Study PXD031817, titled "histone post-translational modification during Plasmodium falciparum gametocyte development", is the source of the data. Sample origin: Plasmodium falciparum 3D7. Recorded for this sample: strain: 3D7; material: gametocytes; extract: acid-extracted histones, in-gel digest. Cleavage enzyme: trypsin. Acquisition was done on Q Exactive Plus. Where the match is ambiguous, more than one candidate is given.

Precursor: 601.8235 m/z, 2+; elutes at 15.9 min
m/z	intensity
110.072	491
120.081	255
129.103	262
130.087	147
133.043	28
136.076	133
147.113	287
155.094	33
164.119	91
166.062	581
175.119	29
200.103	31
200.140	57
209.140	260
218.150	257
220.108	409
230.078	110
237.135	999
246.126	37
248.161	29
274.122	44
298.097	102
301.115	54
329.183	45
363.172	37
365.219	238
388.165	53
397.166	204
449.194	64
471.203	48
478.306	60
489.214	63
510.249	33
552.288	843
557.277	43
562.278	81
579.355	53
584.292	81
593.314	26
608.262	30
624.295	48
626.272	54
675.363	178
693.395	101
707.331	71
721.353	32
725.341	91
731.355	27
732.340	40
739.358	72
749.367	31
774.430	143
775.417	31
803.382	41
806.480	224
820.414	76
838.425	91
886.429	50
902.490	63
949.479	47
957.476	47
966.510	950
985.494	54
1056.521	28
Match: VHC[Carbamidomethyl]LNTLFAK
ID confidence: 99%
Elemental formula: C54H87N15O14S
Precursor mass error: +3.9 ppm
Intensity explained: 71%
Cleavages seen: 9 of 9
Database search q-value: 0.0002
Protein: RNA helicase (PF3D7_0320800, O97285)
Location: 285-294
Taxon: Plasmodium falciparum
Peak identities: 237.135 (b2); 966.510 (y8); 552.288 (y9++); 110.072 (imm H); 147.113 (y1); 129.103 (y1-H2O); 209.140 (a2); 218.150 (y2); 120.081 (imm F); 365.219 (y3); 806.480 (y7); 397.166 (b3); 130.087 (y1-NH3); 298.097 (int(HC[Carbamidomethyl])); 693.395 (y6); 838.425 (b7); 725.341 (b6); 820.414 (b7-H2O); 707.331 (b6-H2O); 489.214 (int(C[Carbamidomethyl]LNT)); 478.306 (y4); 200.140 (y2-H2O); 985.494 (b8); 388.165 (int(C[Carbamidomethyl]LN)); 579.355 (y5); 624.295 (b5); 949.479 (y8-NH3); 329.183 (int(LNT)); 274.122 (int(C[Carbamidomethyl]L)); 246.126 (int(C[Carbamidomethyl]L-CO)); 363.172 (b6++); 510.249 (b4); 133.043 (imm C(cam)); 593.314 (p-NH3++)